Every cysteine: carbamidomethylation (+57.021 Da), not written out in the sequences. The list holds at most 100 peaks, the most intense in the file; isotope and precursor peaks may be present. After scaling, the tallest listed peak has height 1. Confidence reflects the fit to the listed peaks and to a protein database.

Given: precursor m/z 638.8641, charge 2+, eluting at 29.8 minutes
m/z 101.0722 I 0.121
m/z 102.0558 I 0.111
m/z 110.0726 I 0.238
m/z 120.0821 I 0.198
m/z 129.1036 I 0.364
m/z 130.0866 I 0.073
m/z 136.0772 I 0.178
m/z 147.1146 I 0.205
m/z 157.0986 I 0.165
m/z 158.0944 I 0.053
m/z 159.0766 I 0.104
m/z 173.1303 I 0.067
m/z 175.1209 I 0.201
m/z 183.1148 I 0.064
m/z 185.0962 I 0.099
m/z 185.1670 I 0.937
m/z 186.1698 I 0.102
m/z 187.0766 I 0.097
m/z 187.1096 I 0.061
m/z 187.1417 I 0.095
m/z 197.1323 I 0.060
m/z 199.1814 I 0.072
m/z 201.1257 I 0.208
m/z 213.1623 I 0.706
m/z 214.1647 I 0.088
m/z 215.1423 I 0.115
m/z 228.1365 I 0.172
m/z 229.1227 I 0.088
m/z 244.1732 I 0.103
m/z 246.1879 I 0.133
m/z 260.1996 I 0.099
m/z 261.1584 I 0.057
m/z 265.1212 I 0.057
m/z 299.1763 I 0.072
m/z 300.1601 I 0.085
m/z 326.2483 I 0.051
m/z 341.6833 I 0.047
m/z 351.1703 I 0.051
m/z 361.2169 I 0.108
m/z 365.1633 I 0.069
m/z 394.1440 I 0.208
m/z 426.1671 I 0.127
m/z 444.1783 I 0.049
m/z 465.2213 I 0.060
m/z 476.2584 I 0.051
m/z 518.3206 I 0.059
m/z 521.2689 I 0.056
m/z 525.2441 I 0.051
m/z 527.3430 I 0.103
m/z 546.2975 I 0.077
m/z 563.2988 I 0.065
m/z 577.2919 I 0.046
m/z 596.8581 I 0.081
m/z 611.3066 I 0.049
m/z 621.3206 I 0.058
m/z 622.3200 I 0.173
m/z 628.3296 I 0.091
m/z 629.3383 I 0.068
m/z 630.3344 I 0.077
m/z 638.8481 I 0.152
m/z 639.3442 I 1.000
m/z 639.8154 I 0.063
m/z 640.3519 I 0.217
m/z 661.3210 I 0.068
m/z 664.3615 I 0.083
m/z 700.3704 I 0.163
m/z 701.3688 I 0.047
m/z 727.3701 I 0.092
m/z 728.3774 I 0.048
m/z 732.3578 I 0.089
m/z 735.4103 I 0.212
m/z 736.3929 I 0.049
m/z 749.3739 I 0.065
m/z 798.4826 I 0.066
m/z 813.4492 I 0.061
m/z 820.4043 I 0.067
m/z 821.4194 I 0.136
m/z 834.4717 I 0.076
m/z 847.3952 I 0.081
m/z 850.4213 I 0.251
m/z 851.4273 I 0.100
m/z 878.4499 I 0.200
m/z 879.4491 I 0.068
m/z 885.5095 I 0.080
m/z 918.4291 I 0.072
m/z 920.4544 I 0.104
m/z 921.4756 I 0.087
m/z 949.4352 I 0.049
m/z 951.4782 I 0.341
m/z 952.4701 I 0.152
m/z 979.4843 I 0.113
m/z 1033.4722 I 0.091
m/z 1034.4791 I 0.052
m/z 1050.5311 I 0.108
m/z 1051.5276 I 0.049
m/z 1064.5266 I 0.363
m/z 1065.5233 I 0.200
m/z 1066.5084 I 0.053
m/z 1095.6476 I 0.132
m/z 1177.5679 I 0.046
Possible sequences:
1) VLLTGETSTDLK [0.99]
Modifications: none
Formula: C55H97N13O21
Mass error: +16.8 ppm
Explained intensity: 28%
Cleavages seen: 7 of 11
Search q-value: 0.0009
Protein match: U5 small nuclear ribonucleoprotein 200 kDa helicase (SNRNP200, O75643)
Protein positions: 1406-1417
Organism: Homo sapiens
Precursor neutral mass: 1275.714 Da
Order taken from the database: V1-L2, G5-E6, S8-D10
Peak labels: immonium E 102.0558, y1-H2O 129.1036, y1-NH3 130.0866, y1 147.1146, a2 185.1670, a2 M+1 186.1698, b2 213.1623, b2 M+1 214.1647, y2 260.1996, b3 326.2483, y5 563.2988, prec-NH3++ 630.3344, y6 664.3615, y8 850.4213, y8 M+1 851.4273, y9 951.4782

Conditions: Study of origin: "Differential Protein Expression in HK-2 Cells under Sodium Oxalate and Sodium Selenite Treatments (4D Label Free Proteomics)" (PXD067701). Sample organism: Homo sapiens. Sample conditions: strain: HK-2; material: cells. Digestion of the proteins employed trypsin. Precursors were fragmented using HCD; instrument: Q Exactive.